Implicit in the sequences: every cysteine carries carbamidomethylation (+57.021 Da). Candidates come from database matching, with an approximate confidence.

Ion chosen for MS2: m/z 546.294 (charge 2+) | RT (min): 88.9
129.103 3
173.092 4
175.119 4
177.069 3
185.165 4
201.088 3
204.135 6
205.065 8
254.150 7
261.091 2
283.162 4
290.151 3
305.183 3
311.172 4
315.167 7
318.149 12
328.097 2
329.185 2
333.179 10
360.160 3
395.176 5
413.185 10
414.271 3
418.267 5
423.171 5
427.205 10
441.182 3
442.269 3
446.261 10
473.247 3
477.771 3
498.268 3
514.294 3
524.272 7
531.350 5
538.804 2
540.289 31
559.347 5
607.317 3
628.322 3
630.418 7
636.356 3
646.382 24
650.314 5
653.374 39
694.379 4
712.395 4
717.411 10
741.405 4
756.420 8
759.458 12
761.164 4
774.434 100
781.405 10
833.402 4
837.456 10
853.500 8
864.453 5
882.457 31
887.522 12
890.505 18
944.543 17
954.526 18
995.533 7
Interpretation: M[+15.9949]GLGASLLEGK [almost certain]
PTMs: oxidation on M1
Calculated mass: 1090.5692 Da
Intensity explained: 45%
Measured neutral mass: 1090.573 Da
Order not shown by the fragments: G10-K11
Assigned peaks: 204.135 y2 +GK; 333.179 y3 +E; 446.261 y4 +L; 559.347 y5 +L; 646.382 y6 +S; 717.411 y7 +A; 774.434 y8 +G; 887.522 y9 +L; 944.543 y10 +G; 205.065 b2 +M[+15.9949]G; 318.149 b3 +L; 129.103 y1-H2O; 315.167 y3-H2O; 756.420 y8-H2O; 254.150 b3-CH4SO; 311.172 b4-CH4SO; 741.405 b8-H2O; 177.069 a2; 290.151 a3; 514.294 parent-CH4SO++; 329.185 internal-LGAS

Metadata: Species in the dataset: Homo sapiens and Toxoplasma gondii RH. Recorded for this sample: strain: RH AP2XII-1 mAID / AP2XI-2 mAID; material: infected human foreskin fibroblast cells; genotype: AP2XII-1 and AP2XI-2 conditional double knockdown (auxin-inducible degron); treatment: indole-3-acetic acid (AP2 depletion); time: 48 h; medium: DMEM with 10% fetal bovine serum. Proteins were cut into peptides with trypsin. Acquisition was done on Q Exactive HF.